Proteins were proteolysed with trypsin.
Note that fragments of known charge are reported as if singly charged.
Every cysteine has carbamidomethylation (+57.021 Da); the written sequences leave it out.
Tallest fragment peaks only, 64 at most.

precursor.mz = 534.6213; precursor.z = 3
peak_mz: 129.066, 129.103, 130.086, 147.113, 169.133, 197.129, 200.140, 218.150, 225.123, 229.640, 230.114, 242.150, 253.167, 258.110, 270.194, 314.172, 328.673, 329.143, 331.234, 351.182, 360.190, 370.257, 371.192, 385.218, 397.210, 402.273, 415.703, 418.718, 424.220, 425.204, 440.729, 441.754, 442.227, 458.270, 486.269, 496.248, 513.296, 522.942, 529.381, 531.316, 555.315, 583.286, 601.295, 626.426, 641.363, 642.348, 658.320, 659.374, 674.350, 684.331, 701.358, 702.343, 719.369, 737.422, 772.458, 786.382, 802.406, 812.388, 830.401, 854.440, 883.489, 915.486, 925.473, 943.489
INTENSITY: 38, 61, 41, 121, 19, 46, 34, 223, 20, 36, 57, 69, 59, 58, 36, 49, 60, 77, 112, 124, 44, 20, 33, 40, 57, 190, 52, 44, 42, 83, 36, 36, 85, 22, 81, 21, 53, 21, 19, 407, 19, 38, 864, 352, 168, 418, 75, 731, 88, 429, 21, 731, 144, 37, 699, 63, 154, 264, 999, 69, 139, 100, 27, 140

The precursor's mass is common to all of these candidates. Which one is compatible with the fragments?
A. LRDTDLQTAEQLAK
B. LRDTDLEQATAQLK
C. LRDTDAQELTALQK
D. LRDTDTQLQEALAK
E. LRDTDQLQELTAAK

Final answer: D, LRDTDTQLQEALAK.

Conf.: very high, 99%
Annotation: 129.10 y(1)-H2O+; 130.09 y(1)-NH3+; 147.11 y(1)+; 200.14 y(2)-H2O+; 218.15 y(2)+; 230.11 internal-TQ; 242.15 internal-QL; 253.17 b(2)-NH3+; 258.11 internal-QE; 270.19 b(2)+; 314.17 internal-EAL; 331.23 y(3)+; 371.19 internal-LQE; 385.22 b(3)+; 402.27 y(4)+; 415.70 b(7)++; 441.75 y(8)-H2O++; 442.23 internal-LQEA; 458.27 a(4)+; 486.27 b(4)+; 531.32 y(5)+; 583.29 b(5)-H2O+; 601.30 b(5)+; 641.36 y(6)-H2O+; 642.35 y(6)-NH3+; 658.32 y(12)-NH3++; 659.37 y(6)+; 674.35 a(6)+; 684.33 b(6)-H2O+; 702.34 b(6)+; 719.37 b(13)-H2O++; 772.46 y(7)+; 802.41 a(7)+; 812.39 b(7)-H2O+; 830.40 b(7)+; 883.49 y(8)-NH3+; 915.49 a(8)+; 925.47 b(8)-H2O+; 943.49 b(8)+